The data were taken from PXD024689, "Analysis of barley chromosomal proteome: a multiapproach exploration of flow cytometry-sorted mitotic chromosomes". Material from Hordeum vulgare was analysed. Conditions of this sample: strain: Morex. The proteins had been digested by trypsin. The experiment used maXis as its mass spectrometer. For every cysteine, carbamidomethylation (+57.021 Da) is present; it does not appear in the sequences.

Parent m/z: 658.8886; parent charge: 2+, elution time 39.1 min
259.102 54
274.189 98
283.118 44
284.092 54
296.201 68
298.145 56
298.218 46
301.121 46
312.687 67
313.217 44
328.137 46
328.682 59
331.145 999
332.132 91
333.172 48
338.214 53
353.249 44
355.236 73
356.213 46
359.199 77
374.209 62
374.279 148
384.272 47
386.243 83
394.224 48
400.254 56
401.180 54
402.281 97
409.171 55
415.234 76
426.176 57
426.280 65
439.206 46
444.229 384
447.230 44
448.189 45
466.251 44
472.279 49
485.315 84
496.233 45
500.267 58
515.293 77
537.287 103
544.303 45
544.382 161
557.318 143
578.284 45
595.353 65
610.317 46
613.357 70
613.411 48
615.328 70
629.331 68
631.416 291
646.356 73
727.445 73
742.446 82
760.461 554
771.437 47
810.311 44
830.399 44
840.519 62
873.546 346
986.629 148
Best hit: AMQLLESGLKVK (almost certain, 99%)
Modifications: none
Chemical formula: C58H105N15O17S
Monoisotopic mass: 1315.7534 Da
Precursor error: +7.0 ppm
Bonds covered: 6 of 11
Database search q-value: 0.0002
Species: Hordeum vulgare
Observed mass: 1315.763 Da
Residues whose order the peaks leave open: A1-Q3, G8-L9, K10-K12
Assignments: 331.145 (b3) | 355.236 (internal QLL) | 374.279 (y3) | 386.243 (internal SGLK) | 444.229 (b4) | 544.382 (y5) | 557.318 (b5) | 613.411 (y6-H2O) | 631.416 (y6) | 742.446 (y7-H2O) | 760.461 (y7) | 873.546 (y8) | 986.629 (y9)